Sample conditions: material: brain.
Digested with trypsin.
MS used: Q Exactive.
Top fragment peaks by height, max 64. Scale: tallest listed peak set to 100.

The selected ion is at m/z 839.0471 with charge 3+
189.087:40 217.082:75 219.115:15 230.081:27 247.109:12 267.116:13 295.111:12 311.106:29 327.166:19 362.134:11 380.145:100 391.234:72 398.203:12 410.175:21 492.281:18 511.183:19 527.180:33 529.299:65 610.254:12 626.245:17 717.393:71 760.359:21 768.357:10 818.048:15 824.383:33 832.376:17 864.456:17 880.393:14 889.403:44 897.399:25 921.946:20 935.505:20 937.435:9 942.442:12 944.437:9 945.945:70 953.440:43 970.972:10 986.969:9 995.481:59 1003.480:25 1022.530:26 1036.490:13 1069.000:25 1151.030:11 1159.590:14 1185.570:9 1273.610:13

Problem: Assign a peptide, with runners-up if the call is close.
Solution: SEYMVIEEGGM[+15.9949]NHSAFPQTPFK
How sure: 0.95
Runners-up: none found

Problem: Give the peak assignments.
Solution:
380.15 → b3
217.08 → b2
391.23 → y3
717.39 → y6
953.44 → y17 2+
189.09 → a2
1022.53 → y9
410.18 → int(NHSA)
935.51 → y8
327.17 → int(PQT)
511.18 → b4
492.28 → y4
832.38 → y15 2+
864.46 → y7
1159.59 → y10
267.12 → int(YM-CO)
295.11 → int(YM)
610.25 → b5
362.13 → b3-H2O
944.44 → y17-H2O 2+

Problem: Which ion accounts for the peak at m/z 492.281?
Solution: The peak at m/z 492.281 is y4: the last 4 residues (TPFK), charge 1+.